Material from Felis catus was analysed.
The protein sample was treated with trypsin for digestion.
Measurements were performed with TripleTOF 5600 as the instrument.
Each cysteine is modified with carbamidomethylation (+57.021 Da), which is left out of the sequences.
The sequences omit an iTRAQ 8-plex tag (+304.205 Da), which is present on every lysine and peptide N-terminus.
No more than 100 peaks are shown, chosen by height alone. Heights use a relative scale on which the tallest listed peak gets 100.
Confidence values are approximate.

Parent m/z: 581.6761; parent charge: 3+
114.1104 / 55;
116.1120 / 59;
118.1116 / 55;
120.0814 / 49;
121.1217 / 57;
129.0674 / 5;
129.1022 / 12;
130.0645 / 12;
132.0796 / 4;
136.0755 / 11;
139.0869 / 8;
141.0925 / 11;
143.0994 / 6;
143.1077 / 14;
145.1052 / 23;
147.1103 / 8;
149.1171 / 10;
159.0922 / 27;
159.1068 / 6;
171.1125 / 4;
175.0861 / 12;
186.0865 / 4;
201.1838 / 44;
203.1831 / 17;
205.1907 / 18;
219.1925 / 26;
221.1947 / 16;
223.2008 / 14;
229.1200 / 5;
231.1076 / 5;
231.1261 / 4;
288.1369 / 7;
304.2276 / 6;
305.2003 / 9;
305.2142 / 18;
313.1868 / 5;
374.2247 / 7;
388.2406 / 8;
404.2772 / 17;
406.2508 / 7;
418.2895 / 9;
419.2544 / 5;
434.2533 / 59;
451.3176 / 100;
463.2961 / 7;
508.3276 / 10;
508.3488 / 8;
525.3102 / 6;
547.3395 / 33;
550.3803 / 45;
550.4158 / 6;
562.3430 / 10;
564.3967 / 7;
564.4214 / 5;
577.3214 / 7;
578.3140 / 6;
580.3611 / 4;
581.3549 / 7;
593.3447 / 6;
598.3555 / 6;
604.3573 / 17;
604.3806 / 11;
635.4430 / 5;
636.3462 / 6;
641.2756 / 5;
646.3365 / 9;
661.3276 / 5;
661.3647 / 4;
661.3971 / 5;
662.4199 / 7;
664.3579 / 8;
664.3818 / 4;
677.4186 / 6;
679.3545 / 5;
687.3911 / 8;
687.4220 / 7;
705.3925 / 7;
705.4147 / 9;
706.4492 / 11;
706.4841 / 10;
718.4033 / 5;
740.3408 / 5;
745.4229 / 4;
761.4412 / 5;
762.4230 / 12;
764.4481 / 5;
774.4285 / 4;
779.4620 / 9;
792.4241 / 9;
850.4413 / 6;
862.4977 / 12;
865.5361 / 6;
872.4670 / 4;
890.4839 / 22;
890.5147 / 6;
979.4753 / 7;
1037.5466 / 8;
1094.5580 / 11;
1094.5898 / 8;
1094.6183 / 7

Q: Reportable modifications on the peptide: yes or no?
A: No reportable modification.

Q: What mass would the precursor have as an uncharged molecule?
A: 1742.006 Da, the result of (m/z minus 1.00728) times 3.

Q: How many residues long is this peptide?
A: Peptide length = 11 residues.

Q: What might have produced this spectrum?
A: ELGTGQFGVVK
Confidence in the match: confident

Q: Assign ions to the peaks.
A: 451.3176 [y1], 434.2533 [b1], 116.1120 [reporter ion], 121.1217 [reporter ion], 114.1104 [reporter ion], 118.1116 [reporter ion], 550.3803 [y2], 547.3395 [b2], 890.4839 [b6], 604.3573 [b3], 762.4230 [b5], 706.4841 [y4], 705.4147 [b4], 687.3911 [b4-H2O], 1037.5466 [b7], 1094.5898 [b8], 406.2508 [a1], 872.4670 [b6-H2O]

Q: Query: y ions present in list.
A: y1, y2 and y4.

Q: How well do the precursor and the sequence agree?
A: Using the theoretical m/z of 581.6802, one obtains an error of -7.1 ppm.

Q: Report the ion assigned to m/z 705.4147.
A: The peak at m/z 705.4147 comes from b4, that is, the first 4 residues (ELGT), charge 1+.

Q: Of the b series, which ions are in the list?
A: b1, b2, b3, b4, b5, b6, b7 and b8.